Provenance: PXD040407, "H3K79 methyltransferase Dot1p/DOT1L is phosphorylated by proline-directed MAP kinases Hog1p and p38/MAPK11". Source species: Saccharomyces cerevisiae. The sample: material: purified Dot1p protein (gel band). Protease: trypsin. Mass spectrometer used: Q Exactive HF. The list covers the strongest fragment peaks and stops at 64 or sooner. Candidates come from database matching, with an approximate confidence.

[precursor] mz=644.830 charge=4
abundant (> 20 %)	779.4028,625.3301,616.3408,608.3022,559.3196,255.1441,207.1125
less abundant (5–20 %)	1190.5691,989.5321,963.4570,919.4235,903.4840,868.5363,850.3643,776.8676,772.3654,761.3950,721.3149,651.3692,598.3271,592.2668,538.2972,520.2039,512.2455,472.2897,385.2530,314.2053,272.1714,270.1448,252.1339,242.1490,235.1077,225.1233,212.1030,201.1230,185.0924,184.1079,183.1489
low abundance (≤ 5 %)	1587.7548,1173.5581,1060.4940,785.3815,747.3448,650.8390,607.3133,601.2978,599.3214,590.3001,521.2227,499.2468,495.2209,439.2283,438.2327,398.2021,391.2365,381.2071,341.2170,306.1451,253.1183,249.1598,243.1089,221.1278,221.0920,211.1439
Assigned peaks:
272.1714 y2
385.2530 y3
472.2897 y4
559.3196 y5
616.3408 y6
779.4028 y7
989.5321 y9
270.1448 b2
398.2021 b3
512.2455 b4
625.3301 b5
1587.7548 b13
255.1441 y2-NH3
598.3271 y6-H2O
761.3950 y7-H2O
438.2327 y8-NH3++
252.1339 b2-H2O
253.1183 b2-NH3
495.2209 b4-NH3
607.3133 b5-H2O
608.3022 b5-NH3
785.3815 b13-H2O++
242.1490 a2
183.1489 int. PI-CO
201.1230 int. SL
211.1439 int. PI
221.0920 int. YG
243.1089 int. QN
341.2170 int. NLL
Peptide candidates:
1. [Acetyl]-QVQNLLEEANKYDPIYGSSLPR (very likely, 85%)
Matched intensity: 64%
Backbone bonds with an ion: 11 of 21
Source protein: Histone-lysine N-methyltransferase, H3 lysine-79 specific (DOT1, Q04089)
Position in protein: 57-78
Residues whose order the peaks leave open: Q1-V2, L6-D13, P14-I15, P21-R22